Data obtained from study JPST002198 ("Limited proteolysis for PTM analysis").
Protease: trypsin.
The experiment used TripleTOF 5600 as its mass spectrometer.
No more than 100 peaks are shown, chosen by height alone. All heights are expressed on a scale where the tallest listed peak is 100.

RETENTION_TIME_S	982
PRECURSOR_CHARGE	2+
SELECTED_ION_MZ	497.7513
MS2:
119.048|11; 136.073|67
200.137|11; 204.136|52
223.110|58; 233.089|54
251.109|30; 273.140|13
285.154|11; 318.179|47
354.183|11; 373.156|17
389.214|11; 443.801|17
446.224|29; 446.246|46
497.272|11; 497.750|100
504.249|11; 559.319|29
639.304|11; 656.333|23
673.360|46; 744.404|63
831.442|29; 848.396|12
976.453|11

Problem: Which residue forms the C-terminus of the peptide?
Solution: Lysine, symbol K.

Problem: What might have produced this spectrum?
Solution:
1. YSANLGANGK (99%)

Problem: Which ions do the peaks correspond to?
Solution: 136.073: imm Y, 204.136: y2, 223.110: a2, 233.089: b2-H2O, 251.109: b2, 318.179: y3, 389.214: y4, 446.246: y5, 497.750: precursor 2+, 559.319: y6, 656.333: y7-NH3, 673.360: y7, 744.404: y8, 831.442: y9, 848.396: b9